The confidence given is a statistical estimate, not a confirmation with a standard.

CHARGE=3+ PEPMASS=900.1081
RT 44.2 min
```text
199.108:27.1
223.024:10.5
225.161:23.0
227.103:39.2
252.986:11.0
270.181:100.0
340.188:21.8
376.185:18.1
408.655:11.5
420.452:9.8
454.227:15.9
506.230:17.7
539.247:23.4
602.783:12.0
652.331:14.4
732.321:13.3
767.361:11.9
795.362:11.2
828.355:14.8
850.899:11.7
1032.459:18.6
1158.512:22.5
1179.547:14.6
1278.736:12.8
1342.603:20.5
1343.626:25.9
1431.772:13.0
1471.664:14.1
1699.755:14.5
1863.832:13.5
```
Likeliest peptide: GLVLPELNYDLEYFNEHLYNDK
Estimated probability: 0.90
Theoretical neutral mass: 2697.2962 Da | Mass error: +2.3 ppm | Share of listed intensity explained: 64% | Observed mass: 2697.302 Da
Annotated peaks:
  199.108 PE-CO internal
  227.103 PE internal
  270.181 b3+
  340.188 LPE internal
  376.185 y3+
  454.227 PELN internal
  539.247 y4+
  652.331 y5+
  732.321 PELNYD internal
  1032.459 y8+
  1158.512 y18++
  1179.547 y9+
  1342.603 y10+
  1471.664 y11+
  1699.755 y13+

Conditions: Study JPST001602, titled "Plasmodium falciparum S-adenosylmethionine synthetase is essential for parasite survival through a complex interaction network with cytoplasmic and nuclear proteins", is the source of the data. Conditions of this sample: organism: Plasmodium falciparum; strain: NF54; extract: streptavidin pull-down of biotinylated proteins; method: nanoLC-MS/MS Orbitrap Exploris 480 DDA positive mode. Digestion: trypsin. Fragmented using HCD.